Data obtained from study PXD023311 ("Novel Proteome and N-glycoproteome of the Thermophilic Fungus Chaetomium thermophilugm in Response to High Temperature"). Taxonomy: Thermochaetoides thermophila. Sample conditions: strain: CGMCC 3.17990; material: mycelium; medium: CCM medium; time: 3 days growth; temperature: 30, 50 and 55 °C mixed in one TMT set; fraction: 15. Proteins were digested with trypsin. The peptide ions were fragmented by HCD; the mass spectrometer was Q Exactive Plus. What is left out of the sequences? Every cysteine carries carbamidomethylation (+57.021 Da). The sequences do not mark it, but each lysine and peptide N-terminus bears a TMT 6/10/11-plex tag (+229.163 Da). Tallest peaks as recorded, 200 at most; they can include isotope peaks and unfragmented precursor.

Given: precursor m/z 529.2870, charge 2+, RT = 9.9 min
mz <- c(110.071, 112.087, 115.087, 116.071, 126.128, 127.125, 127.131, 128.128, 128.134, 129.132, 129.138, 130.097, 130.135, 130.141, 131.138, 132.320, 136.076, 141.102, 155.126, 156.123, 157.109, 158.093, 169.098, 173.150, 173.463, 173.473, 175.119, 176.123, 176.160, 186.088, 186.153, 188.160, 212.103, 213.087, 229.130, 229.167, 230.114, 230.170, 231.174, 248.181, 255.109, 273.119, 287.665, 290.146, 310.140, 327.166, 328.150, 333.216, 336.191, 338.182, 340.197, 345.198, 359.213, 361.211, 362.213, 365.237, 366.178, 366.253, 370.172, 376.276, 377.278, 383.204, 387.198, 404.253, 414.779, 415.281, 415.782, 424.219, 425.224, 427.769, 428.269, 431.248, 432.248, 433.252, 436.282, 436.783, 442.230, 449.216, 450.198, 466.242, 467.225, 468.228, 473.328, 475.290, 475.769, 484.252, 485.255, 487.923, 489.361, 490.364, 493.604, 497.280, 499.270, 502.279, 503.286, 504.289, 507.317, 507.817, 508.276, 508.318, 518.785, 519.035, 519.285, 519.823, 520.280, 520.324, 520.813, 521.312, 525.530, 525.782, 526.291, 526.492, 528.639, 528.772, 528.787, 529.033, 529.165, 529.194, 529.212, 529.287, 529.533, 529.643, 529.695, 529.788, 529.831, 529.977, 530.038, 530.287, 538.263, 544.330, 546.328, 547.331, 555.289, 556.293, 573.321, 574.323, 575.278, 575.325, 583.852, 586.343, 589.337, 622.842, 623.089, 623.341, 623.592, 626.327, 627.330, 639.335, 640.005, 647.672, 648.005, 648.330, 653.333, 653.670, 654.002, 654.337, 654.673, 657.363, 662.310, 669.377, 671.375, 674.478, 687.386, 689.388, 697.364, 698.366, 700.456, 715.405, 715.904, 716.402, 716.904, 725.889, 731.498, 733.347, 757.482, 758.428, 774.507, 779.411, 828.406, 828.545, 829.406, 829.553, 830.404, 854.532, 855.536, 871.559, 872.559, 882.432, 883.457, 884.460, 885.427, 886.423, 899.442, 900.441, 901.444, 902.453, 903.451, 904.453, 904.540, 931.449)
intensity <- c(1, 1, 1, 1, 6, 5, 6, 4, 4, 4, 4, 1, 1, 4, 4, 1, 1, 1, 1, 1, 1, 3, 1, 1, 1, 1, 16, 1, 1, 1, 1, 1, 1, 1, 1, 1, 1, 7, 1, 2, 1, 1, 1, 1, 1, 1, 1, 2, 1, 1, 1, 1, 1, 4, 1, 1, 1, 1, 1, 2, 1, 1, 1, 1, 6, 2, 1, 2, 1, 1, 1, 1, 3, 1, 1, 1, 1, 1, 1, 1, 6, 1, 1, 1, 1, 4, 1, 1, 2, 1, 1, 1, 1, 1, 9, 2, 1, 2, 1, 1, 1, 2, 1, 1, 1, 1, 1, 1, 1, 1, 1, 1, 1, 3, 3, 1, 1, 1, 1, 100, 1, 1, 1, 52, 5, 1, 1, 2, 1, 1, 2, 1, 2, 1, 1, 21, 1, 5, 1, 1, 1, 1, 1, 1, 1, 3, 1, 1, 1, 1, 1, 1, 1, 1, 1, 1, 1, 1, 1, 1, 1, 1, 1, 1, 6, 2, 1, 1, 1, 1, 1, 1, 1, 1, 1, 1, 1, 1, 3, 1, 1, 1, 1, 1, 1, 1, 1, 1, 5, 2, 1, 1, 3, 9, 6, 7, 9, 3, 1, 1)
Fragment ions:
  112.087 imm(R-NH3)
  126.128 tag reporter
  127.125 tag reporter
  127.131 tag reporter
  128.128 tag reporter
  128.134 tag reporter
  129.132 tag reporter
  129.138 tag reporter
  130.135 tag reporter
  130.141 tag reporter
  131.138 tag reporter
  141.102 internal AP-CO
  157.109 y_1-H2O
  158.093 y_1-NH3
  169.098 internal AP
  175.119 y_1
  176.123 y_1 13C
  213.087 internal PD
  230.170 cleaved tag
  231.174 cleaved tag 13C
  273.119 y_2-NH3
  290.146 y_2
  310.140 internal PPD
  333.216 a_1
  361.211 b_1
  362.213 b_1 13C
  370.172 y_3-NH3
  387.198 y_3
  404.253 a_2
  432.248 b_2
  433.252 b_2 13C
  466.242 y_4-H2O
  467.225 y_4-NH3
  468.228 y_4-NH3 13C
  475.290 a_3
  484.252 y_4
  485.255 y_4 13C
  503.286 b_3
  504.289 b_3 13C
  520.280 precursor-H2O 2+
  529.287 precursor 2+
  538.263 y_5-NH3
  546.328 a_4
  547.331 a_4 13C
  555.289 y_5
  556.293 y_5 13C
  574.323 b_4
  575.325 b_4 13C
  626.327 y_6
  627.330 y_6 13C
  671.375 b_5
  697.364 y_7
  698.366 y_7 13C
  883.457 b_7
  884.460 b_7 13C
Best match: MAAAPPDR
Probability: 0.99
Modifications: only the fixed ones | Precursor mass error: +0.5 ppm | Share of listed intensity explained: 59% | Backbone bonds with an ion: 7 of 7 | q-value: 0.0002 | Source protein: Putative calcium ion binding protein (CTHT_0009800, G0S0F1) | Position in protein: 83-90 | Neutral mass: 1056.559 Da | Residues the ladder does not order: none